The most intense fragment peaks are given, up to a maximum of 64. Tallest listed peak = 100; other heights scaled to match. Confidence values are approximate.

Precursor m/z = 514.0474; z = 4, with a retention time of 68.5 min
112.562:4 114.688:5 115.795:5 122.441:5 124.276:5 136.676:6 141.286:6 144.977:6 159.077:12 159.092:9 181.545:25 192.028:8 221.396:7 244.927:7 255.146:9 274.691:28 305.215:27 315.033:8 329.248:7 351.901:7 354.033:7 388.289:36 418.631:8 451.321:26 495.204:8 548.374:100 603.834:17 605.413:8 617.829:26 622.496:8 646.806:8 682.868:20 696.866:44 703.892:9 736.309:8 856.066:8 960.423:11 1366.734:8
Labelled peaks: 451.321 y1 +K[TMTpro] | 548.374 y2 +P | 274.691 y2++ | 159.077 b2 +AS | 960.423 b8 | 696.866 b9++ +K[TMTpro] | 159.092 W immonium | 305.215 tag ion
Proposed sequence: ASSWNREEK[TMTpro]IPK[TMTpro]
Confidence: 0.85
Modified residues: a TMTpro tag on K9 and a TMTpro tag on K12
Calculated mass: 2052.1613 Da
Taxon: Mus musculus

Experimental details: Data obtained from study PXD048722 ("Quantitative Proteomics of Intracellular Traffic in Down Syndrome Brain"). In terms of species, the sample is from Mus musculus. Proteins were cut into peptides with trypsin. Data acquired on Orbitrap Fusion.